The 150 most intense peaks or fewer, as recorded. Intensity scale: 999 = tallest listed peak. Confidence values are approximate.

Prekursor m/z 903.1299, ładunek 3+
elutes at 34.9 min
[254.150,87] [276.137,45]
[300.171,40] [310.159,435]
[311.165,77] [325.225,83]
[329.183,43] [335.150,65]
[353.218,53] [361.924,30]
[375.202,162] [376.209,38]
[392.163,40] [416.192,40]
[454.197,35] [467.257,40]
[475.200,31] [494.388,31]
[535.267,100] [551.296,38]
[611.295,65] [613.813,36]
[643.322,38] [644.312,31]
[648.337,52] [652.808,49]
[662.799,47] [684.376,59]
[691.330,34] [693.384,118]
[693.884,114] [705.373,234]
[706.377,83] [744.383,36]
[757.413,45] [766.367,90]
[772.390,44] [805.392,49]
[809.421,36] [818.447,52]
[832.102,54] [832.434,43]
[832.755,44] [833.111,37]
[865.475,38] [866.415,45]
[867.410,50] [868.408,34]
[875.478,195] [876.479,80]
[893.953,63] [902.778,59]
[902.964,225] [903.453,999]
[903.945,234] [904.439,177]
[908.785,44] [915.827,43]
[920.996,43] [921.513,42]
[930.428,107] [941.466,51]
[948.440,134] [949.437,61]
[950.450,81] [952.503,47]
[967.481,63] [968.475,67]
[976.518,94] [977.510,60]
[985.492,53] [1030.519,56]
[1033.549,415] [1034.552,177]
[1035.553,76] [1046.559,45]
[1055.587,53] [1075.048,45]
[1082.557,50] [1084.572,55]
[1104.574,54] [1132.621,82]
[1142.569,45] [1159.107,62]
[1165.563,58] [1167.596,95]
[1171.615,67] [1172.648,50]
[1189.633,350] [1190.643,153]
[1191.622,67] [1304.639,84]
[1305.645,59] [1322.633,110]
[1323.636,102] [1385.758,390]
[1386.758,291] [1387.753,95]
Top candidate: VFQPM(+15.99)FTTK(+226.08)PVGVGTGLGLSIC(+57.02)R, 85%; alternatively another sequence or form, 15%
Share of listed intensity explained: 50%
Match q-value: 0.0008
Order taken from the database: F2-Q3, P4-F6, T8-K9, P10-V11, S20-I21, C22-R23
Peak labels:
m/z 1033.549: y(10)
m/z 1385.758: y(14)
m/z 1189.633: y(12)
m/z 1386.758: y(14) 13C
m/z 705.373: y(6)
m/z 875.478: y(8)
m/z 1034.552: y(10) 13C
m/z 375.202: b(3)
m/z 1190.643: y(12) 13C
m/z 948.440: internal PM(+15.99)FTTK(+226.08)
m/z 693.384: y(14)^2
m/z 693.884: y(14)^2 13C
m/z 1322.633: b(9)
m/z 1323.636: b(9) 13C
m/z 535.267: y(4)
m/z 1387.753: y(14) 13C2
m/z 976.518: y(9)
m/z 766.367: b(6)
m/z 254.150: internal PVG
m/z 1304.639: y(22)^2
m/z 706.377: y(6) 13C
m/z 1132.621: y(11)
m/z 950.450: b(8)-H2O
m/z 876.479: y(8) 13C
m/z 1035.553: y(10) 13C2
m/z 1171.615: y(12)-H2O
m/z 335.150: y(2)
m/z 949.437: internal PM(+15.99)FTTK(+226.08) 13C
m/z 684.376: y(14)-H2O^2
m/z 1030.519: b(18)^2
m/z 353.218: internal PVGV
m/z 818.447: y(7)
m/z 867.410: b(7)
m/z 652.808: b(9)-H2O^2
m/z 276.137: internal FQ
m/z 920.996: y(16)^2
m/z 329.183: internal GTGL
m/z 392.163: internal PM(+15.99)F
m/z 376.209: b(3) 13C
m/z 868.408: b(7) 13C

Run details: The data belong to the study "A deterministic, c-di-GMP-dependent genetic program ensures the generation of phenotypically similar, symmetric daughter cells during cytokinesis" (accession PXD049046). Sample: Myxococcus xanthus. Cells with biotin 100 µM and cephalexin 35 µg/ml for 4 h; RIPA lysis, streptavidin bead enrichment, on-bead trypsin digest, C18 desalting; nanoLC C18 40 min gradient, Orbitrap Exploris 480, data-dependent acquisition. Sample details: material: cells; treatment: biotin 100 µM and cephalexin 35 µg/ml; time: 4 h; medium: 1% CTT liquid medium; extract: streptavidin enrichment of biotinylated proteins, on-bead tryptic digest. Cleavage enzyme: trypsin. Fragment spectra were generated by HCD and measured on Orbitrap Exploris 480.